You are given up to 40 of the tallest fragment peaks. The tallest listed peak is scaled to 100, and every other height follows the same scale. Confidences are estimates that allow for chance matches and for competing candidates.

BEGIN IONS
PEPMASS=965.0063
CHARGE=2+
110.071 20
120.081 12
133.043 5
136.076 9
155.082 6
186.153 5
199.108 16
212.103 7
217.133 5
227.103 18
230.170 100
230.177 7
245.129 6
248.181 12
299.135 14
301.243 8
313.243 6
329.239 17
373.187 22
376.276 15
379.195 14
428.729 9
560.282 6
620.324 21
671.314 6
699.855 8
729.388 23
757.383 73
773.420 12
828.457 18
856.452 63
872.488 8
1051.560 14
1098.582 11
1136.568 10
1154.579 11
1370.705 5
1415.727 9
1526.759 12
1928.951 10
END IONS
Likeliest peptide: (tmt)-FGGEHVPNSPFQVTAL
Confidence: very likely
Matched intensity: 63%
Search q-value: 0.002
Protein's organism: Homo sapiens
Precursor neutral mass: 1927.998 Da
Termini: one end was not made by the enzyme
Fragment assignments: whole tag 230.17, b5 757.38, b6 856.45, a5 729.39, PFQ internal 373.19, b4 620.32, immonium H 110.07, a6 828.46, PNS internal 299.14, immonium F 120.08, b12 1526.76, b9 1154.58, b9-H2O 1136.57, b11²⁺ 699.86, PNSPFQ internal 671.31

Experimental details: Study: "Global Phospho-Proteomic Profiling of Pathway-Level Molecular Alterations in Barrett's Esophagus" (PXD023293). Species sampled: Homo sapiens. Conditions of this sample: material: esophageal biopsy; multiplexed: Barrett's esophagus, paired adjacent normal and non-Barrett's control biopsies. Proteolytic enzyme: trypsin. The spectra were recorded on Q Exactive HF-X. Note that fragments of known charge are reported as if singly charged.